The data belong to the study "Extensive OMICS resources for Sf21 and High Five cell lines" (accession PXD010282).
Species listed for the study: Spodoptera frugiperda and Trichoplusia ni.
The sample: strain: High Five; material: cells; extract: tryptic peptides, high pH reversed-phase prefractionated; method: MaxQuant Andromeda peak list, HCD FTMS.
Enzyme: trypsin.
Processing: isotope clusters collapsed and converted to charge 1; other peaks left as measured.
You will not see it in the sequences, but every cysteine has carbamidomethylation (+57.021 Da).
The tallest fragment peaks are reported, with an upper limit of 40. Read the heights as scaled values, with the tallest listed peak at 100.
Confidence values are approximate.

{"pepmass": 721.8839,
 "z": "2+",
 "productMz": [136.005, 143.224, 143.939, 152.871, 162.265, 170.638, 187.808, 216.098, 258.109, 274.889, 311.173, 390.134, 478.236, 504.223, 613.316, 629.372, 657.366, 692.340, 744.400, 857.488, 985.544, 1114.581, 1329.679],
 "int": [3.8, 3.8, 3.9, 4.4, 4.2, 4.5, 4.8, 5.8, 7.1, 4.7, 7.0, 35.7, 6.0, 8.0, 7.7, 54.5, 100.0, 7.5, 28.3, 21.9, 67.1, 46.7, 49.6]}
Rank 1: ISQEGAIDQRPTK [firm, 99%]
Elemental formula: C60H103N19O22
Theoretical neutral mass: 1441.7525 Da
Explained intensity: 61%
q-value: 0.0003
Protein: Leucine-rich PPR motif-containing protein, mitochondrial-like (LOC113501818, A0A7E5WDZ9)
Location: 66-78
Taxon: Trichoplusia ni
Ion assignments:
* 629.372 = y5
* 744.400 = y6
* 857.488 = y7
* 985.544 = y9
* 1114.581 = y10
* 1329.679 = y12
* 613.316 = y11-NH3²⁺
* 311.173 = b3-H2O
* 216.098 = internal-SQ
* 258.109 = internal-QE